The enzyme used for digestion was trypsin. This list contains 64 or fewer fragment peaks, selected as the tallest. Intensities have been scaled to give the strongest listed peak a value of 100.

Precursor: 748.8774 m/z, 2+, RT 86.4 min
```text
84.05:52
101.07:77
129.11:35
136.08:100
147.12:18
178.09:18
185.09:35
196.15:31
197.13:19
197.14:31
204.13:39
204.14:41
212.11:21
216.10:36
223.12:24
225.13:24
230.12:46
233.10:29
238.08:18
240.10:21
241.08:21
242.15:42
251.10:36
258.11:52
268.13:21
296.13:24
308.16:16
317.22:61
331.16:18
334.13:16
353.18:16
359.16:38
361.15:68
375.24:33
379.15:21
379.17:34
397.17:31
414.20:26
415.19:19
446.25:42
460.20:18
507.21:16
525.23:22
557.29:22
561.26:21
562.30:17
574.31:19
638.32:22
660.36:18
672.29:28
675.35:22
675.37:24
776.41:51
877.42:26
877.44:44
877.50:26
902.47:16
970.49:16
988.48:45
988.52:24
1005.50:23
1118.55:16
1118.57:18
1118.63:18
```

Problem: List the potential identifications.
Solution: YSQLQTTTQELGK (very strong, 99%)

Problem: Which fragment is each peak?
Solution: 204.13: y2; 233.10: b2-18; 251.10: b2; 317.22: y3; 359.16: TQE internal; 361.15: b3-18; 379.17: b3; 446.25: y4; 460.20: TTQE internal; 557.29: y5-17; 574.31: y5; 675.37: y6; 776.41: y7; 988.48: y9-17

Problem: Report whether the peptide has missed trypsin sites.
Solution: None present.

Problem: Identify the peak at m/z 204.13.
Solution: m/z 204.13 is identified as y2, representing the last 2 residues (GK), charge 1+.